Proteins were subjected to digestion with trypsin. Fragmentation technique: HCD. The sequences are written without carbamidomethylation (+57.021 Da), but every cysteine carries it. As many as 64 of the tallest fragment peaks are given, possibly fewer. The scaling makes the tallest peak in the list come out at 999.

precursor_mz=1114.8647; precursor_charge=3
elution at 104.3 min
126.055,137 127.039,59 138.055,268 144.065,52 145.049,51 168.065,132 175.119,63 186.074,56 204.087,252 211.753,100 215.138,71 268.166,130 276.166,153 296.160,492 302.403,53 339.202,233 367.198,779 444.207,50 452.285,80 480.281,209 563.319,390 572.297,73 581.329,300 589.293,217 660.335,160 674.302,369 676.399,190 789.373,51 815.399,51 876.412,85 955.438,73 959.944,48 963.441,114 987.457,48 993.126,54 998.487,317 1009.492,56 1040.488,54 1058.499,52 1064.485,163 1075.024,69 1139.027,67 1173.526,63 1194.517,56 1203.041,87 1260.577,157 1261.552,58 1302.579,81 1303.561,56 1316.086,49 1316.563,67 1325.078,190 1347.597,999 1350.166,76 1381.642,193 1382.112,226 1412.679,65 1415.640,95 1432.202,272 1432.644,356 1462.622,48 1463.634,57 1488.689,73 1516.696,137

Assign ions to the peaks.
175.12 y(1)
276.17 y(2)
589.29 y(5)
660.34 y(6)
789.37 y(7)
876.41 y(8)
963.44 y(9)
1064.49 y(10)
1347.60 y(13)
674.30 y(13)(2+)
1462.62 y(14)
959.94 y(18)(2+)
1009.49 y(19)(2+)
1203.04 y(22)(2+)
1260.58 y(23)(2+)
1325.08 y(24)(2+)
1381.64 y(25)(2+)
1488.69 y(27)(2+)
296.16 b(3)
367.20 b(4)
480.28 b(5)
581.33 b(6)
998.49 b(18)(2+)
1194.52 y(22)-17(2+)
1316.09 y(24)-18(2+)
1316.56 y(24)-17(2+)
563.32 b(6)-18
676.40 b(7)-18
268.17 a(3)
339.20 a(4)
452.29 a(5)
215.14 internal-LT
444.21 internal-KEAD
1463.63 y(14) M+1

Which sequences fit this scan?
(-17.03)-QLAALTLEDEEEVKKEADPGETSSEAPSETR (high, 99%)

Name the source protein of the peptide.
1-phosphatidylinositol 4,5-bisphosphate phosphodiesterase beta-1 (Plcb1, Q9Z1B3, Mus musculus), residues 826 to 856 (not unique: other genes encoding it, 2).

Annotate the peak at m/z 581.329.
That's b(6) at m/z 581.329, in other words the first 6 residues (QLAALT), charge 1+.

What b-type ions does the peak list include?
b3, b4, b5, b6 and b18.